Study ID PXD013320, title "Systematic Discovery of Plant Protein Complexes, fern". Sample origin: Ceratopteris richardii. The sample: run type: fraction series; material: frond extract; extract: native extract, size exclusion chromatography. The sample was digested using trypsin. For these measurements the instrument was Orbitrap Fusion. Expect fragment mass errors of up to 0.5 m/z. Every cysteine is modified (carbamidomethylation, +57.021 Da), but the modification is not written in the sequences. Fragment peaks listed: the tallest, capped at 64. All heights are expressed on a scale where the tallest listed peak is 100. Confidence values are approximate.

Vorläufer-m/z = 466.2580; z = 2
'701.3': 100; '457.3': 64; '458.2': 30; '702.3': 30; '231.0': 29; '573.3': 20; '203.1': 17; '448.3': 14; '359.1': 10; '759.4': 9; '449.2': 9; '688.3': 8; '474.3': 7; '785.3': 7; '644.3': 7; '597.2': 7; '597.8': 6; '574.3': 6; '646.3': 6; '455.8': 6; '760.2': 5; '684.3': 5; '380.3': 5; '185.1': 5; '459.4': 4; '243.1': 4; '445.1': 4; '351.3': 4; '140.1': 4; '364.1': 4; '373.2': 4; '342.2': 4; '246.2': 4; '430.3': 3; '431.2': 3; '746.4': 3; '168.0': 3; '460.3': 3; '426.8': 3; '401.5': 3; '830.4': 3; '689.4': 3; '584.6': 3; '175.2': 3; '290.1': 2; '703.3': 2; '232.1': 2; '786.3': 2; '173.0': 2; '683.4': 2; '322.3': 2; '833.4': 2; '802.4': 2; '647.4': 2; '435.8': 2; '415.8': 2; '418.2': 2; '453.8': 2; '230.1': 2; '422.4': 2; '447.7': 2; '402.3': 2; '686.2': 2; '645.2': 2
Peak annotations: 246.2 y2, 474.3 y4, 573.3 y5, 701.3 y6, 830.4 y7, 231.0 b2, 359.1 b3, 686.2 b6, 785.3 b7, 683.4 y6-18, 684.3 y6-17, 203.1 a2, 457.3 precursor-18^2, 574.3 y5 iso1, 702.3 y6 iso1, 786.3 b7 iso1
Peptide matches:
1. TEQVDLVK (prob. 0.99)
Chemical formula: C40H70N10O15 | Share of listed intensity explained: 59% | Backbone bonds with an ion: 6 of 7 | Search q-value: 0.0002 | Protein match: formate--tetrahydrofolate ligase (KP509_34G019000, A0A8T2QIR7) | Location: 425-432 | Taxon: Ceratopteris richardii | Measured neutral mass: 930.501 Da